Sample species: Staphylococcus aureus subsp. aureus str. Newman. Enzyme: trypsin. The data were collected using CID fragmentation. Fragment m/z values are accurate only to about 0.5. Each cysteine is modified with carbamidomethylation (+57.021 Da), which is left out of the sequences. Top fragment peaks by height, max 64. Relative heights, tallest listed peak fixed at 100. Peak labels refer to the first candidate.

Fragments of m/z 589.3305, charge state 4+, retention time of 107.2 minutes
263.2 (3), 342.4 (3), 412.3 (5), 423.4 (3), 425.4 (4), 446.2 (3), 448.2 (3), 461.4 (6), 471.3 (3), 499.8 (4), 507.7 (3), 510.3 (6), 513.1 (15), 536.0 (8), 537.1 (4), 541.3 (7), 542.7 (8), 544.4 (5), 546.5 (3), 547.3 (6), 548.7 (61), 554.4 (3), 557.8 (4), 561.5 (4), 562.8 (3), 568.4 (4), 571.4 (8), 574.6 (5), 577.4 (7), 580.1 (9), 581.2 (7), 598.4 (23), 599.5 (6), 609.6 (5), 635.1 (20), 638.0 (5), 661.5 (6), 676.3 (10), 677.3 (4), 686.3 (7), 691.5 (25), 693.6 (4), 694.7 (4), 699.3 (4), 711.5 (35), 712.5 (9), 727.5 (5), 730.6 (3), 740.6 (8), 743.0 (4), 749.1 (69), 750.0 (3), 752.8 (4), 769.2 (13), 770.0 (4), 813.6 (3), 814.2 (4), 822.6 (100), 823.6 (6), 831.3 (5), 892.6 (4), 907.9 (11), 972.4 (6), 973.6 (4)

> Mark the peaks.
- y14^2, 822.6
- y13^2, 749.1
- y14^3, 548.7
- b7, 711.5
- y12^2, 691.5
- b6, 598.4
- y11^2, 635.1
- y9^2, 513.1
- y16^2, 907.9
- b7 M+1, 712.5
- b5, 541.3
- y10^2, 577.4
- b6 M+1, 599.5
- y4, 510.3
- b4, 412.3
- b9, 973.6

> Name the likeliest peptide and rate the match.
1. KAVIEGIFDIDESKDAIHILK (confidence 0.99)

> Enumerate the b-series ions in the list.
b4, b5, b6, b7 and b9.

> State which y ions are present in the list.
y4, y9, y10, y11, y12, y13, y14 and y16.

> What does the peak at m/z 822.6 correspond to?
That peak, m/z 822.6, is y14^2: the last 14 residues (FDIDESKDAIHILK), charge 2+.

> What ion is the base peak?
The signal at m/z 822.6 corresponds to y14^2, namely the last 14 residues (FDIDESKDAIHILK), charge 2+.